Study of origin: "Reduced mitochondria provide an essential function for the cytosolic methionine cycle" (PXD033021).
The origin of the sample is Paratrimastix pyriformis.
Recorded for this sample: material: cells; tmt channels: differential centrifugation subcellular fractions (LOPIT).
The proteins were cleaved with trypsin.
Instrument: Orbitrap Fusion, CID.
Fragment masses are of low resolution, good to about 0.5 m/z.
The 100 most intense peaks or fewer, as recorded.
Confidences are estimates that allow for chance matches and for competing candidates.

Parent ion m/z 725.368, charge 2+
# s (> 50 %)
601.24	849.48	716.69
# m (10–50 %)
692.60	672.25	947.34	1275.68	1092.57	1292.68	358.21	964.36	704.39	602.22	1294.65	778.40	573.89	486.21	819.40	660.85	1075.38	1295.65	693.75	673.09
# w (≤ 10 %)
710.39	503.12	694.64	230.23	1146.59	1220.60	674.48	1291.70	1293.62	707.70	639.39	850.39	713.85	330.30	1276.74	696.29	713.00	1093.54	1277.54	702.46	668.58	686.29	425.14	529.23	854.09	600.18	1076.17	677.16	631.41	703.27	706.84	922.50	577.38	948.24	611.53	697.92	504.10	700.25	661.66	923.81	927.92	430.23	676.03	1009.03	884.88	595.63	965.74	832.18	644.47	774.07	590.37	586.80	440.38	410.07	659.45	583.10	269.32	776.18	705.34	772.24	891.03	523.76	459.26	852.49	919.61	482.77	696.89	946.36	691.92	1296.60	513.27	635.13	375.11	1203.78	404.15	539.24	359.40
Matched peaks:
601.24	b3+
849.48	y7+
716.69	precursor-H2O++
672.25	b4+
947.34	b6+
1275.68	b9+
1092.57	y9+
358.21	b1+
964.36	y8+
602.22	b3+ iso1
778.40	y6+
486.21	b2+
819.40	b5+
1075.38	b7+
673.09	b4+ iso1
503.12	y4+
1146.59	b8+
850.39	y7+ iso1
330.30	a1+
1276.74	b9+ iso1
1093.54	y9+ iso1
948.24	b6+ iso1
504.10	y4+ iso1
946.36	y8-H2O+
375.11	y3+
359.40	b1+ iso1
Likeliest peptide: (tmt)-QQDAFQQAER 0.99
PTMs: a TMT 6/10/11-plex tag on the N-terminus
Chemical formula: C58[13C]4H97N18[15N]O21
Theoretical neutral mass: 1448.7211 Da
From protein: Uncharacterized protein (PAPYR_629, A0ABQ8UZ27)
Protein's organism: Paratrimastix pyriformis
Precursor neutral mass: 1448.721 Da